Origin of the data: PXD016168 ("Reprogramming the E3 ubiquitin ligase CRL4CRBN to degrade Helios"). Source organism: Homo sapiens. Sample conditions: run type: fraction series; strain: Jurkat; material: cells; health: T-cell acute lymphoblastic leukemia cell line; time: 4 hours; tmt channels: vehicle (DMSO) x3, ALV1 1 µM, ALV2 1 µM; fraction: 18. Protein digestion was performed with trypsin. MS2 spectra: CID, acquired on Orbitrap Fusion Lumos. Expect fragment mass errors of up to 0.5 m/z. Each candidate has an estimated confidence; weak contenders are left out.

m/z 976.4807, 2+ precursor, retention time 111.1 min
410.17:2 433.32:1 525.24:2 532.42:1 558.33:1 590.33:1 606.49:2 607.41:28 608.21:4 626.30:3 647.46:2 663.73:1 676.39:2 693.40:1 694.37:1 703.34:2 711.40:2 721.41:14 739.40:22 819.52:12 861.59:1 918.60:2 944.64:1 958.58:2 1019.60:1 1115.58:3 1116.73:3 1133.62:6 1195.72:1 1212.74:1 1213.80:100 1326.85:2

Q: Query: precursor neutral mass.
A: Evaluating 2 × (m/z − 1.00728) gives 1950.947 Da.

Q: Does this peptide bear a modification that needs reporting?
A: Yes. Modification entry: a TMT 6/10/11-plex tag on K16.

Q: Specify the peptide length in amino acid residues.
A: 16 residues long.

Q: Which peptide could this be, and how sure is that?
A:
#1 DYMDTLPPTVGDDVGK(tmt), probability 99%

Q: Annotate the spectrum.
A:
m/z 525.24: b4
m/z 532.42: y3
m/z 607.41: y10²⁺
m/z 626.30: b5
m/z 647.46: y4
m/z 721.41: b6-H2O
m/z 739.40: b6
m/z 819.52: y6
m/z 918.60: y7
m/z 1115.58: b10-H2O
m/z 1116.73: y9
m/z 1133.62: b10
m/z 1213.80: y10
m/z 1326.85: y11

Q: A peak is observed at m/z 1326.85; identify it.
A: m/z 1326.85 = y11; the last 11 residues (LPPTVGDDVGK), charge 1+.

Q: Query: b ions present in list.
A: b4, b5, b6 and b10.

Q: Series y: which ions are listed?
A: y3, y4, y6, y7, y9, y10 and y11.